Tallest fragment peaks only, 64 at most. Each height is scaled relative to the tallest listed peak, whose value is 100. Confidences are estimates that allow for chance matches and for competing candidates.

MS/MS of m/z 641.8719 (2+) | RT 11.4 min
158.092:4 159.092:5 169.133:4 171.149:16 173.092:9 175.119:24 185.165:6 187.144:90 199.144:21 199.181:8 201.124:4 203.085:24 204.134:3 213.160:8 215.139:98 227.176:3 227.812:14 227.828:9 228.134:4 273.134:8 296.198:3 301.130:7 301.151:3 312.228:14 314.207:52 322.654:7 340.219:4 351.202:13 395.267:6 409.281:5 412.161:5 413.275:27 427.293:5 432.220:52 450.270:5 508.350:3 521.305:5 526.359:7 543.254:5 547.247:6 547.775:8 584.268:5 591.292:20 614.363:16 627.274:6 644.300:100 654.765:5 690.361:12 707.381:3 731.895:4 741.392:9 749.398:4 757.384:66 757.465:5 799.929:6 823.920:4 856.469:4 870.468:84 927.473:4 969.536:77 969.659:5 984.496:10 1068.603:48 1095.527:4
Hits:
  TIVVILPDAGER, almost certain
Chemical formula: C57H99N15O18; Theoretical neutral mass: 1281.7293 Da; Explained intensity: 75%; Measured neutral mass: 1281.729 Da
Assigned peaks: 644.300 y6, 215.139 b2, 187.144 a2, 870.468 y8, 969.536 y9, 757.384 y7, 432.220 y4, 314.207 b3, 1068.603 y10, 413.275 b4, 175.119 y1, 199.144 int. VV, 171.149 int. VV-28, 312.228 int. IVV, 213.160 int. IV, 199.181 int. IL-28, 526.359 b5, 322.654 y6^2, 547.247 y5, 395.267 b4-18, 627.274 y6-17, 185.165 int. IV-28, 158.092 y1-17, 508.350 b5-18, 296.198 b3-18, 227.176 int. IL

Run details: The enzyme used for digestion was trypsin. For these measurements the instrument was Orbitrap Exploris 240.